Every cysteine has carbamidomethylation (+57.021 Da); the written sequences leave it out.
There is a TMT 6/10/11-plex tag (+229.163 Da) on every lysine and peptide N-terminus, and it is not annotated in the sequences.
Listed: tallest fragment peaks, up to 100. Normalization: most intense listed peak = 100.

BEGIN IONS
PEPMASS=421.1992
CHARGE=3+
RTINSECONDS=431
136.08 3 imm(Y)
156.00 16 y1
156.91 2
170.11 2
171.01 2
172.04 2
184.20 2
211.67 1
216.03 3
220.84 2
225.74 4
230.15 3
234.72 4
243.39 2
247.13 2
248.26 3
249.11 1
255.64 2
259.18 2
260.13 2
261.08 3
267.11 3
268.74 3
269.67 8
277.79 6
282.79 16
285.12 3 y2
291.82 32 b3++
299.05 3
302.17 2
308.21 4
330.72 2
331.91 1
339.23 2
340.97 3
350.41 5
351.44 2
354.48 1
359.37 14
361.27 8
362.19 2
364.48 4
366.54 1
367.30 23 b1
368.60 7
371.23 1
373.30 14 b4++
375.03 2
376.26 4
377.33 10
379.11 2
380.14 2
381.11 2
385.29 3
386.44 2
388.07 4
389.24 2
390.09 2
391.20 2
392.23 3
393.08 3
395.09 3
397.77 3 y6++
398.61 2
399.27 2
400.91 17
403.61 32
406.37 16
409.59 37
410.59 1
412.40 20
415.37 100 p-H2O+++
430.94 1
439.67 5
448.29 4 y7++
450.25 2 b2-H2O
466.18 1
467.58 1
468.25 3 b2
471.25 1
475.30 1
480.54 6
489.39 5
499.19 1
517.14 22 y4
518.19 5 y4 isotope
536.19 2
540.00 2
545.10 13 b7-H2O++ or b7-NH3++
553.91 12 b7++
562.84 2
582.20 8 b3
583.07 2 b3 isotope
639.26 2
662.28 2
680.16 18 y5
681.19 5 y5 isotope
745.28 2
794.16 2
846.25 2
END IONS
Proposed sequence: HTNYTMEH
P(correct): 99%
Modifications: only the fixed ones
Elemental formula: C51[13C]4H81N14[15N]O17S
Theoretical neutral mass: 1260.5760 Da
Neutral mass: 1260.576 Da
Cleavage: one end was not made by the enzyme
Residues whose order the peaks leave open: T5-M6

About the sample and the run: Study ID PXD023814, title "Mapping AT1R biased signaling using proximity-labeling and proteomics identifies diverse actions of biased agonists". The sample under study is from Homo sapiens. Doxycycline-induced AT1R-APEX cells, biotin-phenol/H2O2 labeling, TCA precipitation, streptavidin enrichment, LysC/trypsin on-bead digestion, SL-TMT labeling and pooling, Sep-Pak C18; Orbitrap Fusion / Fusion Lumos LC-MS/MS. Recorded for this sample: material: cells (streptavidin-enriched proximity-labeled proteins); genotype: doxycycline-inducible AT1R-APEX overexpression; extract: biotin-streptavidin enrichment; method: TMT multiplexed labeling, Orbitrap. The digesting enzyme was trypsin. Fragmented using CID. Fragment m/z values are accurate only to about 0.5.